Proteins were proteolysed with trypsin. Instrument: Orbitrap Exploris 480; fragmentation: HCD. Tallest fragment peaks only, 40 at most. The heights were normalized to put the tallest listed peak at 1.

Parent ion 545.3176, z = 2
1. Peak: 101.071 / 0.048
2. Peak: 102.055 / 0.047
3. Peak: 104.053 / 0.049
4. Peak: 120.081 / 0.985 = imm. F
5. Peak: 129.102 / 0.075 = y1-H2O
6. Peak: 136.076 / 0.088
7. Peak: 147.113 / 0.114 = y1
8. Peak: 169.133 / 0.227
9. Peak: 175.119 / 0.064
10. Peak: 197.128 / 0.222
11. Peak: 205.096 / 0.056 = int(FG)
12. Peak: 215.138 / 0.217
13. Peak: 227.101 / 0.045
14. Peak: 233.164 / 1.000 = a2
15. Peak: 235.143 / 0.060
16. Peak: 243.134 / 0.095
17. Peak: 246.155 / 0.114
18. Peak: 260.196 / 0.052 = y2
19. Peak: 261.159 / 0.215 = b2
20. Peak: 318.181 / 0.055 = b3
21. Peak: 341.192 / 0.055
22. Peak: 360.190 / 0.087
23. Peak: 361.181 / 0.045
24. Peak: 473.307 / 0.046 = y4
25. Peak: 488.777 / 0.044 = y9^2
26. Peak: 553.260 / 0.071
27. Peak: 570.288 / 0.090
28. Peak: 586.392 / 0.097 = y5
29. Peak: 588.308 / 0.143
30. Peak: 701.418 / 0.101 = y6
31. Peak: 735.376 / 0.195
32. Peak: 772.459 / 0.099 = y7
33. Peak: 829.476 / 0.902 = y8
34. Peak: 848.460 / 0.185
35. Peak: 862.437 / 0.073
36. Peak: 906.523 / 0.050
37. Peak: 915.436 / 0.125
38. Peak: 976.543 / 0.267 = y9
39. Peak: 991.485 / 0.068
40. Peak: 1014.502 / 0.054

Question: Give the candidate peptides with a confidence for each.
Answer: LFGADLNVIK
Confidence: 99%
Close rivals: none close
Apparently also in the isolation window: EILFNIDAR/2 at m/z 545.80, with y1 175.119, b2 243.134, y2 246.155, y3 361.181, y5 588.308, y6 735.376, y7 848.460